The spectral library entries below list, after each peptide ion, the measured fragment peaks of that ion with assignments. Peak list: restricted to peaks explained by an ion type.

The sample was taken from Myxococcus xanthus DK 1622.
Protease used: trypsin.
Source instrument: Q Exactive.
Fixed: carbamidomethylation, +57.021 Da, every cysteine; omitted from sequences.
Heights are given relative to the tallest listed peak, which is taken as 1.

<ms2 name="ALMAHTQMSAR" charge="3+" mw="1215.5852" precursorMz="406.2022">
<mzs>86.097 104.053 110.072 112.087 157.134 158.092 175.090 175.119 181.108 185.128 203.084 209.104 217.136 230.112 239.114 245.131 333.184 340.144 415.701 442.212 447.202 451.220 464.229 507.734 516.739 575.263 592.287 675.320 693.335 830.399</mzs>
<intensities>1.00 0.12 0.44 0.01 0.52 0.04 0.05 0.08 0.03 0.10 0.01 0.13 0.03 0.02 0.04 0.01 0.04 0.05 0.18 0.07 0.01 0.03 0.07 0.05 0.06 0.01 0.10 0.03 0.22 0.05</intensities>
<label>"imm(L/I)" "imm(M)" "imm(H)" "imm(R-NH3)" "a2+" "y1-NH3+" "internal MA-CO" "y1+" "internal AH-CO" "b2+" "internal MA" "internal AH" "internal LM-CO" "internal TQ" "internal HT" "internal LM" "y3+" "internal MAH" "y7++" "y8-H2O++" "y4-NH3+" "y8++" "y4+" "y9-H2O++" "y9++" "y5-NH3+" "y5+" "y6-H2O+" "y6+" "y7+"</label>
</ms2>
Estimated probability: 99%

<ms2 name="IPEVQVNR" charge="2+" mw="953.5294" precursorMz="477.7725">
<mzs>70.066 72.082 84.045 86.097 101.071 102.055 175.119 183.149 199.108 211.144 227.103 289.161 326.171 388.230 412.224 412.720 421.230 516.290 615.359 744.400 841.454</mzs>
<intensities>0.91 0.59 0.07 1.00 0.08 0.07 0.20 0.08 0.25 0.08 0.38 0.03 0.08 0.06 0.06 0.06 0.92 0.20 0.37 0.40 0.26</intensities>
<label>"imm(P)" "imm(V)" "imm(E-H2O)" "imm(L/I)" "imm(Q)" "imm(E)" "y1+" "a2+" "internal PE-CO" "b2+" "internal PE" "y2+" "internal PEV" "y3+" "y7-H2O++" "y7-NH3++" "y7++" "y4+" "y5+" "y6+" "y7+"</label>
</ms2>
Estimated probability: 99%

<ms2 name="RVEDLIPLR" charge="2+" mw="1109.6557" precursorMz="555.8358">
<mzs>84.045 86.097 102.055 112.087 157.108 158.093 175.119 271.177 368.230 385.257 500.246 547.326 611.424 613.330 698.424 726.414 855.488 954.561</mzs>
<intensities>0.16 0.98 0.17 0.13 0.09 0.12 1.00 0.07 0.23 0.08 0.39 0.35 0.35 0.15 0.08 0.25 0.08 0.09</intensities>
<label>"imm(E-H2O)" "imm(L/I)" "imm(E)" "imm(R-NH3)" "y1-H2O+" "y1-NH3+" "y1+" "y2-NH3+" "y3-NH3+" "y3+" "b4+" "p-NH3++" "y5+" "b5+" "a6+" "b6+" "y7+" "y8+"</label>
</ms2>
Estimated probability: 99%

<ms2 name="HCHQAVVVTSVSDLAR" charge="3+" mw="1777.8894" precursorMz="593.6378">
<mzs>158.092 171.112 173.128 175.119 185.127 187.108 200.102 201.123 246.157 282.111 317.630 359.241 367.163 416.699 466.228 474.265 561.299 634.242 660.359 730.361 733.314 747.398 831.423 832.388 848.445 947.518 1046.569</mzs>
<intensities>0.17 0.10 0.17 0.73 0.10 0.67 0.17 0.32 0.43 0.46 0.88 0.34 1.00 0.51 0.19 0.10 0.47 0.20 0.24 0.09 0.41 0.50 0.09 0.30 0.93 0.44 0.19</intensities>
<label>"y1-NH3+" "internal AV" "internal VT-CO" "y1+" "internal LA" "internal SV" "internal QA" "internal VT" "y2+" "b4++" "b5++" "y3+" "b6++" "b7++" "b8++" "y4+" "y5+" "b5+" "y6+" "y7-NH3+" "b6+" "y7+" "y8-NH3+" "b7+" "y8+" "y9+" "y10+"</label>
</ms2>
Estimated probability: 99%